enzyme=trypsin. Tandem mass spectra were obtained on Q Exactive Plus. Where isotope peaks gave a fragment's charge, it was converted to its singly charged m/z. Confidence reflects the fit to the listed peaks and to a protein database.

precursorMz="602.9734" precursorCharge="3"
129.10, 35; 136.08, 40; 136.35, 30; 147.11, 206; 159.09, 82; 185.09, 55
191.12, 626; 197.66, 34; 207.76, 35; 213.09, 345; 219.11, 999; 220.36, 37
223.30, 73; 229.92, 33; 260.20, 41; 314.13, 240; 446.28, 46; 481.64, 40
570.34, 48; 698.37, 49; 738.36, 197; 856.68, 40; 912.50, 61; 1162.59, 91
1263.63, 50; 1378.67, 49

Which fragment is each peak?
129.10 y1-H2O; 136.08 immonium Y; 147.11 y1; 159.09 immonium W; 185.09 int. PD-CO; 191.12 a2; 213.09 int. PD; 219.11 b2; 260.20 y2; 314.13 int. PDT; 446.28 y3; 698.37 y5; 738.36 y12^2; 912.50 y7; 1162.59 y9; 1263.63 y10; 1378.67 y11

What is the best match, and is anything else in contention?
{"FALPDTSYTIDHWLK": "very high"}

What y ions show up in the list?
y1, y2, y3, y5, y7, y9, y10, y11 and y12.

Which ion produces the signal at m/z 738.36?
At m/z 738.36: y12^2, corresponding to the last 12 residues (PDTSYTIDHWLK), charge 2+.

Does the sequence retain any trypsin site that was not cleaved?
Missed cleavages: none.

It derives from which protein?
HNH endonuclease 5 domain-containing protein (NVIE_028910, A0A060HVU0), residues 74 to 88.